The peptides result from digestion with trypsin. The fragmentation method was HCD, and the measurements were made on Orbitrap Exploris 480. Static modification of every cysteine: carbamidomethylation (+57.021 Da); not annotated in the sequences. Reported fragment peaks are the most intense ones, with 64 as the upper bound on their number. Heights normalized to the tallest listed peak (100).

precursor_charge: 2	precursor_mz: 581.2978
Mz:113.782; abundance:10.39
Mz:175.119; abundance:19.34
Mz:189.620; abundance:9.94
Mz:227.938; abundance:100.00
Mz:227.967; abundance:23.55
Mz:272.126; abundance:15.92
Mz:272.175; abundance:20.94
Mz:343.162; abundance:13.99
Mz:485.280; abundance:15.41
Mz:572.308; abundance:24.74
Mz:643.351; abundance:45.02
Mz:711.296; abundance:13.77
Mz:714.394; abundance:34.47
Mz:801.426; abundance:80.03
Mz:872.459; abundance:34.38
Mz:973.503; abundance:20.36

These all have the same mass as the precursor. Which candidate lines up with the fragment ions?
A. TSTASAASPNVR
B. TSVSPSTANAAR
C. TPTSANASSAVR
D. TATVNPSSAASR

A

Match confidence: 99%
Assignments:
801.426  y_8
643.351  y_6
714.394  y_7
872.459  y_9
572.308  y_5
973.503  y_10
175.119  y_1
272.126  b_3-H2O
485.280  y_4
343.162  b_4-H2O